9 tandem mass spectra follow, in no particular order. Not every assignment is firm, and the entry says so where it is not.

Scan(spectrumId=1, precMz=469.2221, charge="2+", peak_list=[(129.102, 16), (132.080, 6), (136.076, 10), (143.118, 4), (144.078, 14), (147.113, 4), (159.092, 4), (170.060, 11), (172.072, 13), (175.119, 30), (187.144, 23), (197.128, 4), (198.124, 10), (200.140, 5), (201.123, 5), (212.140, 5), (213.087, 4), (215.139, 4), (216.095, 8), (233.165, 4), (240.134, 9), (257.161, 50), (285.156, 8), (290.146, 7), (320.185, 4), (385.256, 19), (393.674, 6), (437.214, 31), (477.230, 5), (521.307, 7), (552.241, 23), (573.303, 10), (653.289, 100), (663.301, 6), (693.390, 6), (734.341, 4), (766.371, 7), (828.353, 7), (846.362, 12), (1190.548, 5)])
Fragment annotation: 144.078 is a1, 172.072 is b1, 175.119 is y1, 187.144 is int LT-CO, 197.128 is int LT-H2O, 215.139 is int LT, 257.161 is a2, 285.156 is b2, 290.146 is y2, 437.214 is y3, 552.241 is y4, 653.289 is y5, 766.371 is y6
Putative IDs: {"(cam)-NLTDFDR": "high"}
Modified residues: carbamidomethylation on the N-terminus; Chemical formula: C39H60N12O15; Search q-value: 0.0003; Stretches of unproven order: none

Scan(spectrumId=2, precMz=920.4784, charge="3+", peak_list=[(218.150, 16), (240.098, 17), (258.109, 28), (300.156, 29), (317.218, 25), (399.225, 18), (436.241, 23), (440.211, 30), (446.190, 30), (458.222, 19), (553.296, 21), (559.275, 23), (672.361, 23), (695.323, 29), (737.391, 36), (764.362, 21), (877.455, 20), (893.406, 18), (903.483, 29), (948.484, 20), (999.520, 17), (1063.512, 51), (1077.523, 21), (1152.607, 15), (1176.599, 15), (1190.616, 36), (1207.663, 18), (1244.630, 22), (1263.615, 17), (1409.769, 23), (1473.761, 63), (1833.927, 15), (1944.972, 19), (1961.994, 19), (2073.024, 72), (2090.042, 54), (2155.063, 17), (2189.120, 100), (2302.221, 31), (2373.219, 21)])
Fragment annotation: 218.150 is y2, 300.156 is int LDA, 317.218 is y3, 399.225 is int DALV, 440.211 is b5-H2O, 458.222 is b5, 553.296 is b6-H2O, 877.455 is y8, 948.484 is y9, 1077.523 is y10, 1190.616 is y11, 1244.630 is y23²⁺, 1833.927 is y17, 1944.972 is y18-NH3, 1961.994 is y18, 2073.024 is y19-NH3, 2090.042 is y19, 2189.120 is y20, 2302.221 is y21, 2373.219 is y22
Putative IDs: {"GTLDALVQQADDLTKLEAAC(cam)ETVVAK": "very high"}
Modified residues: carbamidomethylation on C20; Chemical formula: C117H199N31O43S; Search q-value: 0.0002; Peptide ends: one end was not made by the enzyme; Stretches of unproven order: G1-L3, A10-K15, A19-V23, A25-K26

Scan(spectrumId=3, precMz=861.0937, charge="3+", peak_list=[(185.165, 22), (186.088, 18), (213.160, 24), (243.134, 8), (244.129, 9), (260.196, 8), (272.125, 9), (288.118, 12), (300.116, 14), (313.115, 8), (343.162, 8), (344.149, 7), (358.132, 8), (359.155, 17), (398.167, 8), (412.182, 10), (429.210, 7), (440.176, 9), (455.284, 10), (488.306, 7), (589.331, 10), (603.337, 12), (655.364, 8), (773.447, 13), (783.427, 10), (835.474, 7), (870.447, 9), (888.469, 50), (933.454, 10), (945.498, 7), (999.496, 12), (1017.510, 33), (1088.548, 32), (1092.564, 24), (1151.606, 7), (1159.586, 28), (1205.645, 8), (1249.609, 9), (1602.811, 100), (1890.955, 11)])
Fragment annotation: 185.165 is a2, 213.160 is b2, 243.134 is int LE, 244.129 is int TAA, 260.196 is y2, 272.125 is int AAE, 288.118 is int DTA, 343.162 is int AAAE, 359.155 is int DTAA, 455.284 is b4, 488.306 is y4, 603.337 is y5, 655.364 is b6, 773.447 is y7, 783.427 is b8, 870.447 is b9, 888.469 is y8, 999.496 is y9-H2O, 1017.510 is y9, 1088.548 is y10, 1159.586 is y11, 1249.609 is b12
Putative IDs: {"LVLEEAGASYTDTAAAEN(deam)GIDEVLK via the M+1 peak": "high"}
Modified residues: deamidation on N18; Chemical formula: C111H178N26O44; Stretches of unproven order: L1-V2, L3-E4, E5-A6, G7-A8, Y10-D12, T13-A14, G19-I20, E22-V23, L24-K25

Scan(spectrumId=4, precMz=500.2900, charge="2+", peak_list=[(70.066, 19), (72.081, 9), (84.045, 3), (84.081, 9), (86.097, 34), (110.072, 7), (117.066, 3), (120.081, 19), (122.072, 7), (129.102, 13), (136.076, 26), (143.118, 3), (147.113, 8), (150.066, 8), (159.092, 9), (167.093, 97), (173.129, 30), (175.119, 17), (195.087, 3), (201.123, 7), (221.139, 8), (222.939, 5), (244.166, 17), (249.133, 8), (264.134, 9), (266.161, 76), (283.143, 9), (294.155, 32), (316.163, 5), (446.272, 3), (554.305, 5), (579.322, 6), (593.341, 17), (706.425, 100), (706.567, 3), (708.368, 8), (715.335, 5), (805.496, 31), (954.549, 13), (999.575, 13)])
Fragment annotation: 72.081 is immonium V, 86.097 is immonium L/I, 110.072 is immonium H, 120.081 is immonium F, 167.093 is a1, 175.119 is y1, 195.087 is b1, 266.161 is a2, 294.155 is b2, 316.163 is y3-NH3, 446.272 is y4, 554.305 is b4, 593.341 is y5, 706.425 is y6, 805.496 is y7, 999.575 is prec
Putative IDs: {"(cam)-HVLFLASR": "low", "H(cam)VLFLASR": "very low"}
The fragments leave the site open.

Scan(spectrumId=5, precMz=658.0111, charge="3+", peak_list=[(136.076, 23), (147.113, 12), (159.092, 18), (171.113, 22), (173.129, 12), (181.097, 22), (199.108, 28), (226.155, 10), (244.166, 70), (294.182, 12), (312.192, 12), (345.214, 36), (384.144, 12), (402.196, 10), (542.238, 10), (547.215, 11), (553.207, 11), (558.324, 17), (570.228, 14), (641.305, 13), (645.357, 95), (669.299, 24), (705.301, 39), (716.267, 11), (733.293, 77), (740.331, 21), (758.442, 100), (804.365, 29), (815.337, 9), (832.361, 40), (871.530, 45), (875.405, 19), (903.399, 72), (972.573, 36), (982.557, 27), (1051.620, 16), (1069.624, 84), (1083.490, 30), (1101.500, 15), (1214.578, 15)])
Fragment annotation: 136.076 is immonium Y, 147.113 is y1, 159.092 is immonium W, 171.113 is int VA, 181.097 is int PT-H2O, 199.108 is int PT, 226.155 is y2-H2O, 244.166 is y2, 294.182 is int PTI-H2O, 312.192 is int PTI, 345.214 is y3, 402.196 is int SNVT, 547.215 is b5, 558.324 is y5, 570.228 is int PN(deam)GNW, 645.357 is y6, 669.299 is int PN(deam)GNWV, 705.301 is a6, 716.267 is b6-NH3, 733.293 is b6, 758.442 is y7, 804.365 is a7, 815.337 is b7-NH3, 832.361 is b7, 871.530 is y8, 875.405 is a8, 903.399 is b8, 972.573 is y9, 1051.620 is y10-H2O, 1069.624 is y10, 1083.490 is b10-H2O, 1101.500 is b10, 1214.578 is b11
Putative IDs: {"YPN(deam)GNWVAPTIISNVTPK": "high", "YPNGN(deam)WVAPTIISNVTPK": "very low"}
The fragments leave the site open.
Modified residues: deamidation on N3; Chemical formula: C91H138N22O27; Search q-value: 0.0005; Stretches of unproven order: Y1-N5, N14-V15

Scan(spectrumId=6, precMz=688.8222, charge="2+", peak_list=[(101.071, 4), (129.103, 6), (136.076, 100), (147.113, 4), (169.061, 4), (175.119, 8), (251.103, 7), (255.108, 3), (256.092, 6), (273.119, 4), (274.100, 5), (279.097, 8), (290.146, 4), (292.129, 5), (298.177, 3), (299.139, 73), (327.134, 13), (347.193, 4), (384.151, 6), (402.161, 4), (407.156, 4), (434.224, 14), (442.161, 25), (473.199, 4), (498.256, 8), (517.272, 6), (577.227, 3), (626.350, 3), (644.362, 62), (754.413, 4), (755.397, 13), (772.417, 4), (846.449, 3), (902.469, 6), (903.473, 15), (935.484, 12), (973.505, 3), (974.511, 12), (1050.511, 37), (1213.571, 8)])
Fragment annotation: 101.071 is immonium Q, 129.103 is y1-H2O, 136.076 is immonium Y, 147.113 is y1, 251.103 is int YD-CO, 279.097 is int YD, 292.129 is int YQ, 298.177 is int PLS, 299.139 is a2, 327.134 is b2, 347.193 is y3, 407.156 is int DYQ, 434.224 is y4, 442.161 is b3, 498.256 is int PLSAE, 626.350 is y6-H2O, 644.362 is y6, 754.413 is y7-H2O, 755.397 is y7-NH3, 772.417 is y7, 935.484 is y8, 1050.511 is y9, 1213.571 is y10
Putative IDs: {"YYDYQPLSAEK": "very high"}
Modified residues: none; Chemical formula: C64H89N13O21; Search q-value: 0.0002; Peptide ends: one end was not made by the enzyme; Stretches of unproven order: P6-L7, A9-E10

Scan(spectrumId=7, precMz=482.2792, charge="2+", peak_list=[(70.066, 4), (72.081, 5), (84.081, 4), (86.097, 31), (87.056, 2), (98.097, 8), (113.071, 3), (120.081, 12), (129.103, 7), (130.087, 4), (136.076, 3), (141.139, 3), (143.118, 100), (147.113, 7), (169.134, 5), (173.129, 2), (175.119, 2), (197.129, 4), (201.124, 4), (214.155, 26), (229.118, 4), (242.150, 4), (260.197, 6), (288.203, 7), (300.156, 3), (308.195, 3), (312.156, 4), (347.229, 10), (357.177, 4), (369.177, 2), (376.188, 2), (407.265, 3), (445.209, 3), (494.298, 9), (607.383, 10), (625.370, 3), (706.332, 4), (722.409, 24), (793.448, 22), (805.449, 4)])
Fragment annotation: 84.081 is immonium K-NH3, 86.097 is immonium L/I, 120.081 is immonium F, 129.103 is y1-H2O, 130.087 is y1-NH3, 143.118 is a1, 147.113 is y1, 173.129 is int SL-CO, 201.124 is int SL, 214.155 is a2, 229.118 is int DL, 242.150 is b2, 260.197 is y2, 300.156 is int ADL, 347.229 is y3, 357.177 is b3, 376.188 is int DLF, 494.298 is y4, 607.383 is y5, 722.409 is y6, 793.448 is y7
Putative IDs: {"(cam)-LADLFSLK": "high"}
Modified residues: carbamidomethylation on the N-terminus; Chemical formula: C45H74N10O13; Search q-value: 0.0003; Stretches of unproven order: none

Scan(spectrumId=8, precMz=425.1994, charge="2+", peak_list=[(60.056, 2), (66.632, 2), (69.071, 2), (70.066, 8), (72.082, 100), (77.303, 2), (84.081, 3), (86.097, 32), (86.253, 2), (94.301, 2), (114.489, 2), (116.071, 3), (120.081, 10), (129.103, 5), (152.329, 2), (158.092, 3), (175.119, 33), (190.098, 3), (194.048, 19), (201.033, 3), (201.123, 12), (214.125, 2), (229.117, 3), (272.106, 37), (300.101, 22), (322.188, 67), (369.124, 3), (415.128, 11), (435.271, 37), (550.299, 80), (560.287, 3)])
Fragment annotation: 72.082 is immonium V, 86.097 is immonium L/I, 120.081 is immonium F, 158.092 is y1-NH3, 175.119 is y1, 201.033 is b2, 201.123 is int DI-CO, 229.117 is int DI, 272.106 is a3, 300.101 is b3, 322.188 is y2, 415.128 is b4, 435.271 is y3, 550.299 is y4
Putative IDs: {"C(pyrocam)GVDIFR": "moderate"}

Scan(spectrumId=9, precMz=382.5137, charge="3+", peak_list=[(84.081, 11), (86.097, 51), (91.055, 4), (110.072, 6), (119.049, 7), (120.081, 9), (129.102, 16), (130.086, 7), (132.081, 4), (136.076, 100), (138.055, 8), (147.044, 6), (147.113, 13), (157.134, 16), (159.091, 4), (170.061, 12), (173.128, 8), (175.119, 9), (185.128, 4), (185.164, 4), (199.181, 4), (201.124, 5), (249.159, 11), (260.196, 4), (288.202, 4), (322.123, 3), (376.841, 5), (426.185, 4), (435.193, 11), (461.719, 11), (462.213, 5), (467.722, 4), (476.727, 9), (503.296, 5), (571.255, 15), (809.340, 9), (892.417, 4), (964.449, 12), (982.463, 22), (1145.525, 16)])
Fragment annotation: 86.097 is immonium L/I, 136.076 is immonium Y, 175.119 is y1, 249.159 is a2, 288.202 is y2, 376.841 is prec-NH3³⁺, 426.185 is y7-H2O²⁺, 435.193 is y7²⁺, 503.296 is y4, 964.449 is y8-H2O, 982.463 is y8, 1145.525 is prec
Putative IDs: {"YLVNDSQLR + a calcium ion in place of two protons (+37.947 Da) (site open)": "high"}

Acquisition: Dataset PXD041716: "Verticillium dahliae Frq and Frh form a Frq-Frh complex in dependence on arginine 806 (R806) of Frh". The sample is from Verticillium dahliae JR2. Mycelia grown 2 days in simulated xylem medium in light; GFP-trap pull-down; chloroform-methanol extraction; trypsin digestion with RapiGest; StageTip cleanup; LC-MS/MS on Q Exactive HF (HCD); MaxQuant/Perseus label-free analysis. The protease here was trypsin. Acquired on Q Exactive HF. Note that fragments of known charge are reported as if singly charged.